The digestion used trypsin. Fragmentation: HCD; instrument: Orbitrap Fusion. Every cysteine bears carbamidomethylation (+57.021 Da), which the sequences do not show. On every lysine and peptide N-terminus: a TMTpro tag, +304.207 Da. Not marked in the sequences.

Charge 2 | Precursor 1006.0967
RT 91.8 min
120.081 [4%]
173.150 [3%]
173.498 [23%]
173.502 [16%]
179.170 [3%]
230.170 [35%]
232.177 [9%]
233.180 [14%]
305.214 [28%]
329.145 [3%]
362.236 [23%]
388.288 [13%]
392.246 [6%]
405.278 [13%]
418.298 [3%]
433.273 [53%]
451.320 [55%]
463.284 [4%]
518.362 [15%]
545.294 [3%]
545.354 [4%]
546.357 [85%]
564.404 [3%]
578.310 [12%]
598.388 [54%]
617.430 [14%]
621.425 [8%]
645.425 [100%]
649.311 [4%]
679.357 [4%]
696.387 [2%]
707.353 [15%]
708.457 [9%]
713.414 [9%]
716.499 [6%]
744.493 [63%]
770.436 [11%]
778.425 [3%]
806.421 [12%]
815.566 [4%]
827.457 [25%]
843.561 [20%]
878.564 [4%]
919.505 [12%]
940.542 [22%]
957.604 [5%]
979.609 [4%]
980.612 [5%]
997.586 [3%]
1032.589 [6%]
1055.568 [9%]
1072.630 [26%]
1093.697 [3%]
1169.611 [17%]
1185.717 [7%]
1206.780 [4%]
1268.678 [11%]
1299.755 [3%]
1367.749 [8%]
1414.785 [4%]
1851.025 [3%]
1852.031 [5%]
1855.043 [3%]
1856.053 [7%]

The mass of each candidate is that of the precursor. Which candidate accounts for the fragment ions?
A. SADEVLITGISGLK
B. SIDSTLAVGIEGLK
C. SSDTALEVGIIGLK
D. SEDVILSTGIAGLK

A. b and y ions matched: 13 for A, 4 for B, 4 for C and 4 for D.

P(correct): 0.99
Fragment assignments:
ion	m/z
y1	451.320
tag ion	305.214
b4	707.353
b6	919.505
b3	578.310
b5	806.421
y4	708.457
y3	621.425
b7	1032.589
b1	392.246
y7	979.609
b2	463.284
a4	679.357
y6	878.564
y2	564.404
p-NH3++	997.586
a5	778.425